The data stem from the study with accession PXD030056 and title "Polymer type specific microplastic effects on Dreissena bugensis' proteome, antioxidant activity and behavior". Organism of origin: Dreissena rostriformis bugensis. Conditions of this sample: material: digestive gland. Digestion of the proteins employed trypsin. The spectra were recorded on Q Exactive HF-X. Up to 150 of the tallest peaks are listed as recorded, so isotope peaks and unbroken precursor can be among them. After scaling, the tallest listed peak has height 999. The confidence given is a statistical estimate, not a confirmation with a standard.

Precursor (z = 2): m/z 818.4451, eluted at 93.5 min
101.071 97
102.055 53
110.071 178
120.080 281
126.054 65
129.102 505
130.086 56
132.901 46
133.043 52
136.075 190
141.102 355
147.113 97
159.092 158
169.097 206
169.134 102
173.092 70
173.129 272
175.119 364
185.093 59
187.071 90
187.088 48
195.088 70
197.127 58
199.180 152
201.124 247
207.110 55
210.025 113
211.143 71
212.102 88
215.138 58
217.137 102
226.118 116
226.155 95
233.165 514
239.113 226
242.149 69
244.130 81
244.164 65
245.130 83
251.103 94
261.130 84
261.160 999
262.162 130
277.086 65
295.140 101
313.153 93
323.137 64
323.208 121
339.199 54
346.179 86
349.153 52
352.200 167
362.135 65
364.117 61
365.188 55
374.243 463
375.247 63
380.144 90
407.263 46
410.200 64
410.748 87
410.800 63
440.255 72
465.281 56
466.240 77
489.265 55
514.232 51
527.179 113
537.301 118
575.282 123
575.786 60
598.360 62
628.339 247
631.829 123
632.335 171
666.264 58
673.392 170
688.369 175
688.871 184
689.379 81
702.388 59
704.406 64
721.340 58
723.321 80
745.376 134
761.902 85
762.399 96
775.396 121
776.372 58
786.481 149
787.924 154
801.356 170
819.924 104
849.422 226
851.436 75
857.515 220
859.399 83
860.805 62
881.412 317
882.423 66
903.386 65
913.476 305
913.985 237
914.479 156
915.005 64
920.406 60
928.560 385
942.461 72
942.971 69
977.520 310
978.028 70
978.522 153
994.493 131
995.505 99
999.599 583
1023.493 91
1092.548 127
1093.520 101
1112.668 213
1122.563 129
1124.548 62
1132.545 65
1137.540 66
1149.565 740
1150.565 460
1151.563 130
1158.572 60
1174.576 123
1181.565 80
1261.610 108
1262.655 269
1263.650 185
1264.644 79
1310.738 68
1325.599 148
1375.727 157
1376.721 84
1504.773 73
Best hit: LFLIGDKSNQMLTR (prob. 99%)
PTMs: none
Molecular formula: C72H122N20O21S
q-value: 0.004
Protein match: ATP synthase subunit gamma (DPMN_016351, A0A9D4N9K0)
Protein positions: 122-135
Neutral mass: 1634.876 Da
Labelled peaks: [(175.119, "y1 +R"), (762.399, "y6"), (849.422, "y7 +S"), (977.520, "y8 +K"), (489.265, "y8^2"), (1092.548, "y9 +D"), (1149.565, "y10 +G"), (575.282, "y10^2"), (1262.655, "y11 +I"), (631.829, "y11^2"), (1375.727, "y12 +L"), (688.369, "y12^2"), (761.902, "y13^2 +F"), (261.160, "b2 +LF"), (374.243, "b3 +L"), (1132.545, "y10-NH3"), (1504.773, "y13-H2O"), (233.165, "a2"), (346.179, "internal-MLT"), (101.071, "imm(Q)"), (120.080, "imm(F)"), (262.162, "b2 isotope"), (375.247, "b3 isotope"), (575.786, "y10^2 isotope"), (632.335, "y11^2 isotope"), (688.871, "y12^2 isotope"), (689.379, "y12^2 2nd isotope"), (978.522, "y8 isotope"), (1150.565, "y10 isotope"), (1151.563, "y10 2nd isotope"), (1263.650, "y11 isotope"), (1264.644, "y11 2nd isotope"), (1376.721, "y12 isotope")]